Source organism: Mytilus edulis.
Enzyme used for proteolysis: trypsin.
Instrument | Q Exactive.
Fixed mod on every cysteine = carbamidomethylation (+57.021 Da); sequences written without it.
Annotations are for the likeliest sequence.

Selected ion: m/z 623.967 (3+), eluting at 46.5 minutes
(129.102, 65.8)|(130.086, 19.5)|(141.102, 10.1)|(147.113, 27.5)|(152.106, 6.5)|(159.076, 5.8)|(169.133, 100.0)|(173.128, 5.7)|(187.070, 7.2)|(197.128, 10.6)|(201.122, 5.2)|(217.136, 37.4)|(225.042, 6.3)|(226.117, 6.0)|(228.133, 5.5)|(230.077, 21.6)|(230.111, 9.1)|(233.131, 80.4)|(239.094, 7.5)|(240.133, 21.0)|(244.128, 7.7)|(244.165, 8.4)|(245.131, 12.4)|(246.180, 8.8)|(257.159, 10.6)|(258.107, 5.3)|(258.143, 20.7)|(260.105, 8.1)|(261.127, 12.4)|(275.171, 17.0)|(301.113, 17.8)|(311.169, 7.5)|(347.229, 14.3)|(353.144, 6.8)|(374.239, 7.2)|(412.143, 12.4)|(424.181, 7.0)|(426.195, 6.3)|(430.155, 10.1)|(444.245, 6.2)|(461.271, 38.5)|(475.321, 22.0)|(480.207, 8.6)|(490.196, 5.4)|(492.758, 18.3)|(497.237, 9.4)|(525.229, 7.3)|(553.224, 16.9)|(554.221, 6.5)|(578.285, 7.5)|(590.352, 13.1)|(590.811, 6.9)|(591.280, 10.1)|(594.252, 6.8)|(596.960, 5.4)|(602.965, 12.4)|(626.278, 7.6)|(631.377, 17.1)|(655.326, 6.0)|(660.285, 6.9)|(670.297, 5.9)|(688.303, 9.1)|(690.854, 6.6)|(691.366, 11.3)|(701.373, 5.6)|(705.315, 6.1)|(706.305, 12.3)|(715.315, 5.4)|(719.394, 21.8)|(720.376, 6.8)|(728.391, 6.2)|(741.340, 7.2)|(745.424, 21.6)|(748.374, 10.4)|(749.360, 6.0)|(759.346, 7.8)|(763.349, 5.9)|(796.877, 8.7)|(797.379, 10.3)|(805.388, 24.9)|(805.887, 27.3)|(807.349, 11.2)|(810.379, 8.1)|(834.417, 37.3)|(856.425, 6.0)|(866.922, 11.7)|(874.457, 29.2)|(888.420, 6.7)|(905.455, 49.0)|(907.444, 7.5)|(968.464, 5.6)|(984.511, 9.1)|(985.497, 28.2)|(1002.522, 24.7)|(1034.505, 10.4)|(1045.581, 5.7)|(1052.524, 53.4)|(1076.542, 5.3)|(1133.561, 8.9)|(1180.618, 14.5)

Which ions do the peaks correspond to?
- 147.113: y1
- 246.180: y2
- 347.229: y3
- 475.321: y4
- 590.352: y5
- 719.394: y6
- 834.417: y7
- 905.455: y8
- 1052.524: y9
- 1180.618: y10
- 590.811: y10²⁺
- 655.326: y11²⁺
- 690.854: y12²⁺
- 748.374: y13²⁺
- 805.388: y14²⁺
- 261.127: b2
- 490.196: b4
- 129.102: y1-H2O
- 130.086: y1-NH3
- 701.373: y6-H2O
- 888.420: y8-NH3
- 1034.505: y9-H2O
- 796.877: y14-NH3²⁺
- 197.128: b2-CH4SO
- 311.169: b3-CH4SO
- 426.195: b4-CH4SO
- 497.237: b5-CH4SO
- 626.278: b6-CH4SO
- 233.131: a2
- 301.113: internal-NDA
- 430.155: internal-NDAE
- 444.245: internal-DKTV
- 797.379: y14-NH3²⁺ M+1
- 805.887: y14²⁺ M+1

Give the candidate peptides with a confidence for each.
M(ox)INDAEKFADEDKTVK
Confidence: near certain
Probably mixed in: LMQENGISVQK (2+), giving b2 245.131, y2 275.171, y3 374.239, y4 461.271, y6 631.377, y7 745.424, y8 874.457, y9 1002.522, y10 1133.561